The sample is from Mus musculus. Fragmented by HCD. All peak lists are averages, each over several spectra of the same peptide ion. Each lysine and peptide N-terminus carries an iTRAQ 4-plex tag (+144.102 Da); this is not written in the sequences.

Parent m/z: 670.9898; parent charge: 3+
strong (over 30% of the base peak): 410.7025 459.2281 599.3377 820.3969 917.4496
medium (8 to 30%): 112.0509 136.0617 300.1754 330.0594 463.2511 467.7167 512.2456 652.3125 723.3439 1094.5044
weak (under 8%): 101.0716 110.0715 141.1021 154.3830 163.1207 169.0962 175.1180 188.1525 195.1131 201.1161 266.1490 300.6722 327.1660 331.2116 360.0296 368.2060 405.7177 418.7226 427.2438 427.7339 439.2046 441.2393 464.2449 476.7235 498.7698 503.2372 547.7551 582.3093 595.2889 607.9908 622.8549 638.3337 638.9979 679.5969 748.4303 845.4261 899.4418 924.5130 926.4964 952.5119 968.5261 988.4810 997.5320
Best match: RNTT(ph)PTGAAPPAGMTSTR
Confidence in the match: 90%
Runners-up: RNT(ph)TPTGAAPPAGMTSTR (prob. 10%)
The fragments leave the site open.
Modifications: phosphorylation on T4
Elemental formula: C76[13C]3H136N26[15N]O30PS
Calculated monoisotopic mass: 2009.9476 Da
Share of listed intensity explained: 78%
Backbone bonds with an ion: 9 of 17
Source protein: Microtubule-associated protein 4 (Map4, P27546)
Order not shown by the fragments: R1-G7, T15-T17
Annotated peaks under the best match: y9++ at 459.23, y8 at 820.40, y9 at 917.45, b4-H3PO4 at 599.34, y8++ at 410.70, y7 at 723.34, b8++ at 512.25, b4-H3PO4++ at 300.18, b7-H2O++ at 467.72, y6 at 652.31, b9 at 1094.50, b8-H3PO4++ at 463.25, b9++ at 547.76, p-H3PO4+++ at 638.33, b8-H2O++ at 503.24, int. AP-CO at 141.10, int. APP at 266.15, b7++ at 476.72, y4 at 464.24, b6-H2O++ at 439.20, y10 at 988.48, int. PTGA at 327.17, int. AP at 169.10, b9-H3PO4++ at 498.77, int. PP at 195.11, b4-H3PO4++ 13C at 300.67, b7-H3PO4++ at 427.73, y9-H2O at 899.44, y5 at 595.29, y1 at 175.12